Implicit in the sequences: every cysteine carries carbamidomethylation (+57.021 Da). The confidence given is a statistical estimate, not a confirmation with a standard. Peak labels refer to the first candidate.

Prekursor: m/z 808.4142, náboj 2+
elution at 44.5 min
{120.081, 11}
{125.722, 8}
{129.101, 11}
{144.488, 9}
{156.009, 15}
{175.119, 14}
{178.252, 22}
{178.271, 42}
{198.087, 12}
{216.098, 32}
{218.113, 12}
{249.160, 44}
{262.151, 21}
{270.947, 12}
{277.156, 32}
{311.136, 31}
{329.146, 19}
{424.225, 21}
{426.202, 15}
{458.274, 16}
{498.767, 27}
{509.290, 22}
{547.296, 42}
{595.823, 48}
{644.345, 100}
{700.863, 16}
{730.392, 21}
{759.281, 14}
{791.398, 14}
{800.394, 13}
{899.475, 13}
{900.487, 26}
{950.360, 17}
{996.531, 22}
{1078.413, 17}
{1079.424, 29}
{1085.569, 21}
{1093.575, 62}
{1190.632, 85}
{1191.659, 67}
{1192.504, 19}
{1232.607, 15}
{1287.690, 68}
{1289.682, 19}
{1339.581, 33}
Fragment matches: y(1) = 175.12 | int(SQ-18) = 198.09 | int(SQ) = 216.10 | y(2) = 262.15 | b(3)-18 = 311.14 | b(3) = 329.15 | b(4) = 426.20 | y(8)(2+) = 498.77 | int(PKPW) = 509.29 | y(9)(2+) = 547.30 | y(10)(2+) = 595.82 | y(11)(2+) = 644.35 | y(7) = 899.48 | y(8) = 996.53 | y(9) = 1093.58 | y(10) = 1190.63 | y(11) = 1287.69
Putative peptide: (ac)-ASQPPPPPKPWESR, 99%
Mods: acetylation on the N-terminus
Elemental formula: C74H110N20O21
Monoisotopic mass: 1614.8154 Da
Cleavages seen: 7 of 13
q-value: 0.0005
Protein match: Peroxisomal membrane protein PEX13 (Pex13, Q9D0K1)
Position in protein: 2-15
Measured neutral mass: 1614.814 Da
Order not shown by the fragments: A1-Q3, P8-E12

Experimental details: The sample was obtained from Mus musculus. Sample details: material: testis; time: adult; extract: 80S ribosome (monosome) proteins. Digestion of the proteins employed trypsin. Fragmentation by HCD; spectra measured on Orbitrap Fusion Lumos.